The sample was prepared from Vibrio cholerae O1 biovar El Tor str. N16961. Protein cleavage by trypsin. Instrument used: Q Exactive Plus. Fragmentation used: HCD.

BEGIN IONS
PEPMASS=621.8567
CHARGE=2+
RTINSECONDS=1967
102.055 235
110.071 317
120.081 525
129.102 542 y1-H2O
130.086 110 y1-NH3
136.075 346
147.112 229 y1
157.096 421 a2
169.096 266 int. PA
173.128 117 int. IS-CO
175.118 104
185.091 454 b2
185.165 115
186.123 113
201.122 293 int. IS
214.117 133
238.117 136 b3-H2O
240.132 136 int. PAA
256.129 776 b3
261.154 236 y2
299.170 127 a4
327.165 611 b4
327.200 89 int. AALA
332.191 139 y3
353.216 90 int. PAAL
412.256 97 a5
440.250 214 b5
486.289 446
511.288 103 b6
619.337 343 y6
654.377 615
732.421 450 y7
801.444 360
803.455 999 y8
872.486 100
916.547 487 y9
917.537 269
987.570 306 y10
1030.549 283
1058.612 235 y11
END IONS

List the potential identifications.
SPAALAISSLANK
Confidence: confident
Alternatives: none found

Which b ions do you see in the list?
b2, b3, b4, b5 and b6.

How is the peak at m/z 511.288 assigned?
m/z 511.288 is identified as b6, representing the first 6 residues (SPAALA), charge 1+.

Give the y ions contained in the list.
y1, y2, y3, y6, y7, y8, y9, y10 and y11.

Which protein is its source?
MinD-related protein (VC_2067, Q9KQD3), residues 267 to 279.